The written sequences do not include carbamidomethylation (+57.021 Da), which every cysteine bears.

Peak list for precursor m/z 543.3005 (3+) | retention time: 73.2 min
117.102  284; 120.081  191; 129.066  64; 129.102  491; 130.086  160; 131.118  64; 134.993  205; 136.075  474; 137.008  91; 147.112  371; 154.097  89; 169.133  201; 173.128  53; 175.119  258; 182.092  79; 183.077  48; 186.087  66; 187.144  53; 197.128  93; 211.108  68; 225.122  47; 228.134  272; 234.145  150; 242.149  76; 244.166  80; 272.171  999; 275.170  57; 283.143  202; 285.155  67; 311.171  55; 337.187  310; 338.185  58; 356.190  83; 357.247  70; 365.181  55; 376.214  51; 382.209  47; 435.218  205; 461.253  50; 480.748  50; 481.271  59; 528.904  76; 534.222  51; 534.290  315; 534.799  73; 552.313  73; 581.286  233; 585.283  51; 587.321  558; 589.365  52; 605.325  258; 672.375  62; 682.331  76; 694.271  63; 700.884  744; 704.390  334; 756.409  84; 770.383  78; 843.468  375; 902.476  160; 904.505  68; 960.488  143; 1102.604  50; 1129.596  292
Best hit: VQGAVPVPERPPEPR
Estimated probability: 99%
Mass error: -2.8 ppm; Share of listed intensity explained: 33%; Bonds covered: 8 of 14
Explained peaks: y2 = 272.171 | y13 2+ = 700.884 | y10 2+ = 587.321 | b2 = 228.134 | y1 = 175.119 | y8-NH3 = 960.488 | b4 = 356.190 | b6 = 552.313 | b2-NH3 = 211.108 | b3 = 285.155 | y12 2+ = 672.375 | b4-H2O = 338.185 | y6 2+ = 376.214 | y8-NH3 2+ = 480.748

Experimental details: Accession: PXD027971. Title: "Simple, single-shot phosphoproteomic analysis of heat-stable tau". The study's record names Macaca mulatta and Rattus norvegicus. The sample: material: dorsolateral prefrontal cortex; time: 19.5 years of age; age group: aged, low tau phosphorylation; extract: heat-stable fraction, total lysate (unenriched). The enzyme used for digestion was trypsin. MS instrument: Q Exactive.